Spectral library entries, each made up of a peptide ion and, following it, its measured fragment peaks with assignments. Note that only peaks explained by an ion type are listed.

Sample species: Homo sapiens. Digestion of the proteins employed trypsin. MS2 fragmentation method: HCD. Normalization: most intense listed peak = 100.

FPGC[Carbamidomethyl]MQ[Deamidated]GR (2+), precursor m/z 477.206
112.088(4) [R-NH3 immonium]; 120.082(49) [F immonium]; 127.088(6) [internal PG-CO]; 133.044(7) [C(cam) immonium]; 155.082(15) [internal PG]
158.093(5) [y1-NH3]; 175.120(16) [y1]; 217.135(15) [a2]; 218.061(4) [internal GC[Carbamidomethyl]]; 232.142(20) [y2]
245.130(7) [b2]; 315.114(8) [internal PGC[Carbamidomethyl]]; 326.632(3) [y5++]; 361.185(7) [y3]; 403.670(100) [y7++]
492.226(13) [y4]; 652.258(16) [y5]; 709.279(69) [y6]; 806.333(19) [y7]
Match probability: 0.99

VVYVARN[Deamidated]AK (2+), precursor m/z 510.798
112.088(4) [R-NH3 immonium]; 129.103(42) [y1-H2O]; 130.087(19) [y1-NH3]; 136.077(86) [Y immonium]; 147.114(29) [y1]
159.078(7) [internal N[Deamidated]A-CO]; 171.150(100) [a2]; 187.073(4) [internal N[Deamidated]A]; 199.145(39) [b2]; 218.151(32) [y2]
235.145(16) [internal VY-CO]; 263.141(9) [internal VY]; 333.177(4) [y3]; 343.173(6) [internal ARN[Deamidated]]; 362.212(8) [b3]
411.730(23) [y7++]; 442.247(8) [internal VARN[Deamidated]]; 461.265(14) [y8++]; 489.280(5) [y4]; 490.281(9) [internal YVAR]
560.320(19) [y5]; 659.389(24) [y6]; 803.448(18) [b7]; 805.427(4) [y7-NH3]; 822.452(82) [y7]
874.478(4) [b8]; 921.530(9) [y8]
Match probability: 0.99